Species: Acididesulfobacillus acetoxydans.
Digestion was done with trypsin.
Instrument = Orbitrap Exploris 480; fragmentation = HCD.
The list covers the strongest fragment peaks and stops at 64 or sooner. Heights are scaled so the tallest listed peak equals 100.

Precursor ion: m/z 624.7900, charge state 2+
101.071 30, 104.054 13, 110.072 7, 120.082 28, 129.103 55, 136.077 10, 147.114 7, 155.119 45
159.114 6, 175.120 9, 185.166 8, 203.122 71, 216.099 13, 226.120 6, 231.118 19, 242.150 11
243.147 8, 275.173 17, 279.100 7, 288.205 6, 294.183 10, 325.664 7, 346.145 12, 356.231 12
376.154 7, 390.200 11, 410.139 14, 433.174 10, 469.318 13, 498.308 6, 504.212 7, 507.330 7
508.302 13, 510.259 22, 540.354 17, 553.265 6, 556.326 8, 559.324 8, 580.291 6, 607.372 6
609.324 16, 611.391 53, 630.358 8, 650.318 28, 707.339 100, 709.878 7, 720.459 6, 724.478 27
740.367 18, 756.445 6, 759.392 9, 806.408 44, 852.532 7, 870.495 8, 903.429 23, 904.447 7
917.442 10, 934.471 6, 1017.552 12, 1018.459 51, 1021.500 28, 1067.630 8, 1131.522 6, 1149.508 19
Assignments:
147.11 y1
294.18 y2
510.26 y4
609.32 y5
740.37 y6
903.43 y7
1018.46 y8
1149.51 y9
231.12 b2
346.15 b3
129.10 y1-H2O
203.12 a2
410.14 MDY internal
104.05 imm(M)
120.08 imm(F)
136.08 imm(Y)
Shortlist:
1. VMDYMVSEFK (confidence 99%)
Mods: none; Formula: C56H85N11O17S2; Error: +7.1 ppm; Share of listed intensity explained: 36%; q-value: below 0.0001; Taxon: Acididesulfobacillus acetoxydans; Observed mass: 1247.565 Da
Further peaks fit a co-eluting peptide: NKLLAALQSQVGPYDAGK (3+), giving b2 243.15, y3 275.17, b3 356.23, y4 390.20, b4 469.32, b5 540.35, y5 553.27, b6 611.39, y6 650.32, y7 707.34, b7 724.48, y8 806.41, b8 852.53, y9 934.47, y10 1021.50, b10 1067.63